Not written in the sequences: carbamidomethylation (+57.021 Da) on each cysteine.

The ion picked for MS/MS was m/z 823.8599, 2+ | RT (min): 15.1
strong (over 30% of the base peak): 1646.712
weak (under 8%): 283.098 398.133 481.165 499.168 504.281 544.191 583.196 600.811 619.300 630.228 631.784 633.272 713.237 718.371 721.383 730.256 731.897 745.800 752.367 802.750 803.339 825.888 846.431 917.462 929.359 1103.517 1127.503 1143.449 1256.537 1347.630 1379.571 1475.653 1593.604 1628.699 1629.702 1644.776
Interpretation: NGQDEGEAQVDIESR (very strong)
PTMs: none
Chemical formula: C64H103N21O30
Calculated mass: 1645.7180 Da
Matched intensity: 77%
Bonds covered: 8 of 14
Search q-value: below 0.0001
From protein: arginine--tRNA ligase (PDIGIT_LOCUS14865, A0A9W4UTA4)
Precursor neutral mass: 1645.705 Da
Residues the ladder does not order: N1-G2, Q3-E5, G6-E7, E13-R15
Fragment ions: 504.28 is y4; 619.30 is y5 +D; 718.37 is y6 +V; 846.43 is y7 +Q; 917.46 is y8 +A; 1103.52 is y10 +GE; 1475.65 is y13 +QDE; 544.19 is b5; 730.26 is b7 +GE; 929.36 is b9 +AQ; 1143.45 is b11 +VD; 1256.54 is b12 +I; 283.10 is b3-NH3; 398.13 is b4-NH3; 583.20 is b6-H2O; 713.24 is b7-NH3; 1646.71 is prec

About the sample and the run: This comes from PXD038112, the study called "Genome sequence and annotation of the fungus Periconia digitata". Sampled organism(s): Periconia digitata. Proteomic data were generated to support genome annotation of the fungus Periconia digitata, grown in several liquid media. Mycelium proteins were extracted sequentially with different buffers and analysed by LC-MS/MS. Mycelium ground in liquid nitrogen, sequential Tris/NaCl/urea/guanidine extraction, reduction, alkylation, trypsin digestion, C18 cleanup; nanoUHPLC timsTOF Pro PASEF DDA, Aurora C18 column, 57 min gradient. The sample: strain: Y3 (CNCM I-4278); material: mycelium. Proteolysis: trypsin. Mass spectrometer used: timsTOF Pro.